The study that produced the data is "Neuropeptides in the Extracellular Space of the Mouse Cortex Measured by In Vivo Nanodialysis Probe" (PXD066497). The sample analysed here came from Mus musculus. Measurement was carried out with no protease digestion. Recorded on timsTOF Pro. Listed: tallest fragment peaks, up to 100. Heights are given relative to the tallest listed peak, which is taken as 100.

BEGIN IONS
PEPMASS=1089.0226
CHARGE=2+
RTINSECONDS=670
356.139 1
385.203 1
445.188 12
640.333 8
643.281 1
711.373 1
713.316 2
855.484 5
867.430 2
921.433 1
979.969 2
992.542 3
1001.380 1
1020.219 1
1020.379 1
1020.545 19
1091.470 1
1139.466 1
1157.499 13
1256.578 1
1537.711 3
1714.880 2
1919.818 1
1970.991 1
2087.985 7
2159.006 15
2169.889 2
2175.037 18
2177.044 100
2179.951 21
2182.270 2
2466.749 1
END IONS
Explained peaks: 2177.044: p, 1020.545: b10, 1157.499: y12, 445.188: y4, 640.333: b6, 2087.985: b21, 1537.711: y16, 992.542: a10, 979.969: b20++, 713.316: y7-H2O, 1714.880: b18-H2O, 1139.466: y12-H2O, 1256.578: y13
Rank 1: LDRPASPPSVPGGSQQGTPEEA 90%
Calculated mass: 2176.0396 Da
Precursor error: -4.1 ppm
Share of listed intensity explained: 69%
Backbone bonds with an ion: 6 of 21
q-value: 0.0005
Protein's organism: Mus musculus
Stretches of unproven order: L1-S6, P7-S9, P11-T18, P19-E20